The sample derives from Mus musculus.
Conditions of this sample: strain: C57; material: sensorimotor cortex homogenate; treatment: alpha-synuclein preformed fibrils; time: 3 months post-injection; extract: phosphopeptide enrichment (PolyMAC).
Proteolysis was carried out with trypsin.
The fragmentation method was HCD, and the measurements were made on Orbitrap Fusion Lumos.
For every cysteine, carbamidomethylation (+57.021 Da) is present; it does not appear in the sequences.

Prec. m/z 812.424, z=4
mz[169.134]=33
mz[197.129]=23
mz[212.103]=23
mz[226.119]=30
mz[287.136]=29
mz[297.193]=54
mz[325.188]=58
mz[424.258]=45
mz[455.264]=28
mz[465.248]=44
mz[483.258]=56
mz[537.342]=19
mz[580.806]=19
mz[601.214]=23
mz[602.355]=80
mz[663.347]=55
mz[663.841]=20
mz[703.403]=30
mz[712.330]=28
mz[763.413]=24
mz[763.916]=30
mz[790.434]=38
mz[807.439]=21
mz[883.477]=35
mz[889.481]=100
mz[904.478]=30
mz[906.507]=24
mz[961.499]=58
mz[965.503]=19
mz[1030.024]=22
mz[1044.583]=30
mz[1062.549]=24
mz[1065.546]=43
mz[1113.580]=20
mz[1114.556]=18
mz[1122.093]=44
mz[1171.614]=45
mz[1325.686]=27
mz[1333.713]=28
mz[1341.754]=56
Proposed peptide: ASAGPVPGAVVIAEGLHPSLPS[Phospho]PTGNSTPLGTSK
Match confidence: highly likely
Monoisotopic mass: 3245.6333 Da
Matched intensity: 69%
Bonds covered: 12 of 33
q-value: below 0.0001
Source protein: TBC1 domain family member 10B (Tbc1d10b, Q8BHL3)
Protein's organism: Mus musculus
Measured neutral mass: 3245.667 Da
Residues whose order the peaks leave open: A1-G4, P5-V6, P7-V10, I12-H17, P18-L20, P21-P23, P29-K34
Labelled peaks:
602.355: y(6)
703.403: y(7)
790.434: y(8)
904.478: y(9)
961.499: y(10)
1062.549: y(11)
712.330: y(14)++
287.136: b(4)
483.258: b(6)
807.439: b(10)
906.507: b(11)
763.916: b(17)++
1325.686: y(14)-H3PO4
663.347: y(14)-H3PO4++
965.503: y(20)-H3PO4++
1030.024: y(21)-H3PO4++
1065.546: y(22)-H3PO4++
1122.093: y(23)-H3PO4++
1333.713: y(28)-H3PO4++
212.103: b(3)-H2O
465.248: b(6)-H2O
455.264: a(6)
169.134: int. PV-CO
197.129: int. PV
226.119: int. AGP
325.188: int. AGPV
424.258: int. PGAVV
537.342: int. PGAVVI